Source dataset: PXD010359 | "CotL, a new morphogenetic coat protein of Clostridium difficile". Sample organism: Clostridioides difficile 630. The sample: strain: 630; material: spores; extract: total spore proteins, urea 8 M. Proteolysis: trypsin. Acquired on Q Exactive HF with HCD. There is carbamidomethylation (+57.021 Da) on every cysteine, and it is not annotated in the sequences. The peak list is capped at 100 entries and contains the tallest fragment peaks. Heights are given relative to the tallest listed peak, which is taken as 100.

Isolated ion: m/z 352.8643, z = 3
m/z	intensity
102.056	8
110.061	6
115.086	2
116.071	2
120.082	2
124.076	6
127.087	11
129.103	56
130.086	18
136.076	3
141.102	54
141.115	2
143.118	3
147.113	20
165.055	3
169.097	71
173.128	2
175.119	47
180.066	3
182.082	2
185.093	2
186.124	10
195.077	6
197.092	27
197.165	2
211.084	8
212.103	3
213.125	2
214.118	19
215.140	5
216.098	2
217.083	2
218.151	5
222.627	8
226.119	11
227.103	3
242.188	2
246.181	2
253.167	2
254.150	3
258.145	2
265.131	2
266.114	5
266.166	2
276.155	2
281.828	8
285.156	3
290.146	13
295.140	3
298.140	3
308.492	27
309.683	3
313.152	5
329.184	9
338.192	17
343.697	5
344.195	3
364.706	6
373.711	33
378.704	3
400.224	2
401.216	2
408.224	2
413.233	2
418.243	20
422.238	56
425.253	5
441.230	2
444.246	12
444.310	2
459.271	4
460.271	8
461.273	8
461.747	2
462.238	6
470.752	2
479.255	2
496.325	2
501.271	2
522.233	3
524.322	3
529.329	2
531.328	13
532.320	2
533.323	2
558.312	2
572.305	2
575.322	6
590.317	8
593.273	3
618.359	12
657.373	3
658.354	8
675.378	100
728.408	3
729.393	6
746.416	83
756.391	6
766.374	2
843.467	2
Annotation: 141.102 internal PA-CO, 169.097 internal PA, 175.119 y1, 186.124 a2, 197.092 b2-NH3, 212.103 internal NP, 214.118 b2, 216.098 internal AGS, 226.119 internal PAG, 242.188 internal IK, 258.145 internal GSI, 266.166 y4 2+, 281.828 y8 3+, 290.146 y2, 309.683 y5 2+, 313.152 internal PAGS, 329.184 y6-H2O 2+, 338.192 y6 2+, 364.706 y7-H2O 2+, 373.711 y7 2+, 401.216 y3-NH3, 413.233 y8-H2O 2+, 418.243 y3, 422.238 y8 2+, 444.246 internal SIKD, 479.255 y9 2+, 531.328 y4, 618.359 y5, 657.373 y6-H2O, 658.354 y6-NH3, 675.378 y6, 728.408 y7-H2O, 729.393 y7-NH3, 746.416 y7, 843.467 y8
Potential peptides:
* VNPAGSIKDR, secure, 99%
Chemical formula: C44H77N15O15
Monoisotopic mass: 1055.5724 Da
Intensity explained: 66%
Source protein: Cysteine synthase (cysK, Q186F0)
Organism: Clostridioides difficile